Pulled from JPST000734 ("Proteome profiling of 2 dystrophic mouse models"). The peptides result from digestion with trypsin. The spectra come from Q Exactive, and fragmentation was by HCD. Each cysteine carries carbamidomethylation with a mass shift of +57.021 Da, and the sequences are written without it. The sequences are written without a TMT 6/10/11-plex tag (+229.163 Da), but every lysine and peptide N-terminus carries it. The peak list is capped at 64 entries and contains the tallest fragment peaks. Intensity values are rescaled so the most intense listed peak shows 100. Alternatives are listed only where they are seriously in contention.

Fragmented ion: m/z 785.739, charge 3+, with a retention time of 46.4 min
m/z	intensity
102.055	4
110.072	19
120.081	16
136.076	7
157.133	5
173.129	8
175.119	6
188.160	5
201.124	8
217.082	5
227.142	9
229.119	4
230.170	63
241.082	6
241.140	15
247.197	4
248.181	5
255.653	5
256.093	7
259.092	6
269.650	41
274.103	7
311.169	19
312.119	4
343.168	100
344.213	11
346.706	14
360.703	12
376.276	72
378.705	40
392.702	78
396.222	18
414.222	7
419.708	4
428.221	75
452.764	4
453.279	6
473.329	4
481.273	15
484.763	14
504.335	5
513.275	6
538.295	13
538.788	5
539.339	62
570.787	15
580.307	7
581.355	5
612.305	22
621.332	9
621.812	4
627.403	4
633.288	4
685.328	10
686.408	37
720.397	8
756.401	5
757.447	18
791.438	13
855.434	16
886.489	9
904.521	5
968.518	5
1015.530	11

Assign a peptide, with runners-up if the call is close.
NHGM[+15.9949]VALGDTVEEAFYK
Probability correct: 99%

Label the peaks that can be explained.
376.276,y1
539.339,y2
686.408,y3
757.447,y4
886.489,y5
1015.530,y6
344.213,b1
481.273,b2
241.140,b2(2+)
538.295,b3
269.650,b3(2+)
685.328,b4
343.168,b4(2+)
392.702,b5(2+)
855.434,b6
428.221,b6(2+)
968.518,b7
484.763,b7(2+)
513.275,b8(2+)
570.787,b9(2+)
621.332,b4-64
720.397,b5-64
791.438,b6-64
419.708,b6-17(2+)
904.521,b7-64
612.305,b10-18(2+)
453.279,a2
173.129,internal TV-28
201.124,internal TV
217.082,internal DT
229.119,internal VE
241.082,internal EE-18
256.093,internal GDT-18
259.092,internal EE
274.103,internal GDT
102.055,Imm-E
110.072,Imm-H
120.081,Imm-F
136.076,Imm-Y
230.170,tag ion

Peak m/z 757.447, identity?
Assignment for m/z 757.447: y4, i.e. the last 4 residues (AFYK), charge 1+.

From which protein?
Beta-adducin (Add2, Q9QYB8), residues 289 to 305.